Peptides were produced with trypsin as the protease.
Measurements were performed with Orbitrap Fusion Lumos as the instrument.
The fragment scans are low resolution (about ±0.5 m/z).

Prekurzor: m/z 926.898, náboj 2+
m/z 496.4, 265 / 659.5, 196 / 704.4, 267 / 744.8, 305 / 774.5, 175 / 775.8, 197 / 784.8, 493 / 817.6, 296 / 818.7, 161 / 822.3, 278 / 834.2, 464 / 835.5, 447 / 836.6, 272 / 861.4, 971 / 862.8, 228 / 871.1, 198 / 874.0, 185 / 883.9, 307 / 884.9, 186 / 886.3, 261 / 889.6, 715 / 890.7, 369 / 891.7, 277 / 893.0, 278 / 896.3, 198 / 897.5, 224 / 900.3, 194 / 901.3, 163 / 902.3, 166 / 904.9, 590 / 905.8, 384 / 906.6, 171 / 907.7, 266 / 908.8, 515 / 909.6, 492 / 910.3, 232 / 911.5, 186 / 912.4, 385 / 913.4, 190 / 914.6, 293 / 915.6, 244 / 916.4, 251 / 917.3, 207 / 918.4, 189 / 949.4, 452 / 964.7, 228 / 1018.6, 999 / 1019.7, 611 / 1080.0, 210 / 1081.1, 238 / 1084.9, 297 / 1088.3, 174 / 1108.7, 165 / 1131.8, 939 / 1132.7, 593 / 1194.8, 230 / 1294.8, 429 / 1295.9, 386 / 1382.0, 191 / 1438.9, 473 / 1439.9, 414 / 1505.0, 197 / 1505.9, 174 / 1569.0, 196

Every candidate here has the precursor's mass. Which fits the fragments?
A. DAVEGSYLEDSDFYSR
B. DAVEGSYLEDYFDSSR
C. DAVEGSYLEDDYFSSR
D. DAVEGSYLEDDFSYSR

C.

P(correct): 99%
Marked peaks: y4 = 496.4, y5 = 659.5, y6 = 774.5, y7 = 889.6, y8 = 1018.6, y9 = 1131.8, y10 = 1294.8, y11 = 1382.0, y12 = 1438.9, y13²⁺ = 784.8, y14²⁺ = 834.2, b9 = 964.7, b11 = 1194.8, b13 = 1505.0, b7-H2O = 704.4, b8-H2O = 817.6, b8-H2O 13C = 818.7, y7 13C = 890.7, y8 13C = 1019.7, y9 13C = 1132.7, y10 13C = 1295.9, y12 13C = 1439.9, b13 13C = 1505.9